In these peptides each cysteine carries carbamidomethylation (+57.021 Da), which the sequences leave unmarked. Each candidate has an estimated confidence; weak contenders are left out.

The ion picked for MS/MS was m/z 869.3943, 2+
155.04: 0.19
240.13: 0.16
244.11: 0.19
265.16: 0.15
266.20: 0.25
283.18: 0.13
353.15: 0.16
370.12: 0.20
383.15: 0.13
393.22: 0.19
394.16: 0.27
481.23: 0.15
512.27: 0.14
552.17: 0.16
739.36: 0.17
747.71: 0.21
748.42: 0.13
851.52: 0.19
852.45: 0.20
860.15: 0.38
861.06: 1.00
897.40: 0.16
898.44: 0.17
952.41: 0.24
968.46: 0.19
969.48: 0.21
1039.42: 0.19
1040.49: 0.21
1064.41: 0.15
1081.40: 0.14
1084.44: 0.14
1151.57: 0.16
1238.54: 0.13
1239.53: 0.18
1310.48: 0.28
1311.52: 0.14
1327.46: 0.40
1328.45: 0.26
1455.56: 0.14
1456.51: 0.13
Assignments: no assignments
Possible sequences: not identified
Observed mass: 1736.774 Da

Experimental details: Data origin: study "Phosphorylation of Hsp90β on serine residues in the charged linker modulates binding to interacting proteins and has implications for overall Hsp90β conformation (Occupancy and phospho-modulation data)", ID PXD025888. The specimen is from Homo sapiens. The experiment used Orbitrap Fusion as its mass spectrometer. Low-resolution MS/MS; allow 0.5 m/z on fragment masses.